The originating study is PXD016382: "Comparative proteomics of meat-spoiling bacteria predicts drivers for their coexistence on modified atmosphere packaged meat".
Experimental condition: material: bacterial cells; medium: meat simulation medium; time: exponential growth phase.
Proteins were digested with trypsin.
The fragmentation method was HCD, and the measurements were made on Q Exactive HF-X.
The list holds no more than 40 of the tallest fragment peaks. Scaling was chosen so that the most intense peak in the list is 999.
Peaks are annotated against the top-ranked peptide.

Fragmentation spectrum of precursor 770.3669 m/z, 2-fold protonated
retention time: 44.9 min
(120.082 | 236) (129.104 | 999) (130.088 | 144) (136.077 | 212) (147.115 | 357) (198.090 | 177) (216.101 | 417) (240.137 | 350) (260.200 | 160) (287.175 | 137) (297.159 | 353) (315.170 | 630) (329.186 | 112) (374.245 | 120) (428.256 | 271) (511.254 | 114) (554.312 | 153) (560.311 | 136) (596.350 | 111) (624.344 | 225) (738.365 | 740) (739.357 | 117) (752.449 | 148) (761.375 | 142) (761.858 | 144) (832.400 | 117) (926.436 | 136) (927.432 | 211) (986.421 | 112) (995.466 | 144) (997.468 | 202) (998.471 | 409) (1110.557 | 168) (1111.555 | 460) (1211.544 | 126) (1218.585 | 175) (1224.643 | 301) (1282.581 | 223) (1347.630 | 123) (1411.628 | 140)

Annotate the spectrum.
147.115,y1 +K
260.200,y2 +L
554.312,y4 +M[Oxidation]F
832.400,y6 +YD
995.466,y7 +Y
1211.544,y9 +SE
1282.581,y10 +A
1411.628,y11 +E
329.186,b3 +KEA
986.421,b8
129.104,y1-H2O
130.088,y1-NH3
1218.585,y10-CH4SO
1347.630,y11-CH4SO
240.137,b2-H2O
738.365,prec-CH4SO²⁺
761.858,prec-NH3²⁺
120.082,F immonium
136.077,Y immonium

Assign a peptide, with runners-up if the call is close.
KEASEYYDM[Oxidation]FLK
Estimated probability: 0.99
Probably mixed in: NTVIIATSNAGFSDK/2 at m/z 769.40, with b2 216.101, b3 315.170, b4 428.256, y9 926.436, y10 997.468, y11 1110.557